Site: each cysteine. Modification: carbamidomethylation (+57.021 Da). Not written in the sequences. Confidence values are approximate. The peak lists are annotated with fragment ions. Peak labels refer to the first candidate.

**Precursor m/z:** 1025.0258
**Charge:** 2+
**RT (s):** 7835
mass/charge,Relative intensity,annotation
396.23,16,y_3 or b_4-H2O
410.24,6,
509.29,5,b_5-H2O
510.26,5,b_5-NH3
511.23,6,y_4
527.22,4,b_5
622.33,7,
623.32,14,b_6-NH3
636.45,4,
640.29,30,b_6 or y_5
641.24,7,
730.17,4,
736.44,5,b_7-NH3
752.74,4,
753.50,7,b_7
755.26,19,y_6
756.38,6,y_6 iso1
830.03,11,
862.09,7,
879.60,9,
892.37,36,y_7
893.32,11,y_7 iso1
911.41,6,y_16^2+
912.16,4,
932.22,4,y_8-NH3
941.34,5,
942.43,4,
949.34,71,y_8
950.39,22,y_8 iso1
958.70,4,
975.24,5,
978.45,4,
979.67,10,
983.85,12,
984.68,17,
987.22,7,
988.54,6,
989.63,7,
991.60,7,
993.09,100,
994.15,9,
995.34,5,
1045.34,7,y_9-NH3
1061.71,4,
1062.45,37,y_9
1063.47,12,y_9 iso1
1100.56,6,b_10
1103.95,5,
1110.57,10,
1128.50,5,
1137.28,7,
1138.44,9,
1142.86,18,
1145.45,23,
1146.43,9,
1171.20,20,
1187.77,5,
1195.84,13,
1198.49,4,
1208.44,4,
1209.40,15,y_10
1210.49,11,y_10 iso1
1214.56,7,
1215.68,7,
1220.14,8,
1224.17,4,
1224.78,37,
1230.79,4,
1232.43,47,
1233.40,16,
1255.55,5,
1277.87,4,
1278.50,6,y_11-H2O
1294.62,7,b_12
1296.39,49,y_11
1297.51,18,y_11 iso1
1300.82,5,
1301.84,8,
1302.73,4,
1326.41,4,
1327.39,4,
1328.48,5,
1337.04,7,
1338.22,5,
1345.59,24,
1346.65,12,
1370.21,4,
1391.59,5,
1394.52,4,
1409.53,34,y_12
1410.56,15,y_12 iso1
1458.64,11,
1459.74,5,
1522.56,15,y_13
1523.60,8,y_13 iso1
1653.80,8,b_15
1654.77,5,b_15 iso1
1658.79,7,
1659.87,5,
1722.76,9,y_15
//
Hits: {"NIVSLLLSM[Oxidation]LGHDEDNTR[Label:13C(6)]": "99%"}
Elemental formula: C79[13C]6H143N25O31S; Precursor error: +3.3 ppm; Matched intensity: 44%; Protein: Stalled ribosome sensor GCN1 (GCN1, Q92616); Location: 2426-2443; Order not shown by the fragments: N1-I2, S4-L5, D13-E14, N16-R18

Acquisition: Sample from Homo sapiens. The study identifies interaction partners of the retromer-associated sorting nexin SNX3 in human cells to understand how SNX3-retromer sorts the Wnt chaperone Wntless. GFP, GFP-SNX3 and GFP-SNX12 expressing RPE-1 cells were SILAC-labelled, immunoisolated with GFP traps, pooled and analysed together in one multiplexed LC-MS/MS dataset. SILAC-labelled (light/medium/heavy) RPE-1 cells lysed in NP40 buffer; GFP nanotrap immunoisolation; pooled beads eluted in LDS buffer; SDS-PAGE separation; LC-MS/MS on LTQ Orbitrap Velos. Experimental condition: strain: RPE-1; material: cell lysate; extract: GFP nanotrap immunoprecipitation; silac channels: GFP (light), GFP-SNX3 (medium), GFP-SNX12 (heavy). Peptides were generated by digestion with trypsin. Data were collected with CID fragmentation on LTQ Orbitrap Velos. MS2 resolution: low (0.5 m/z tolerance).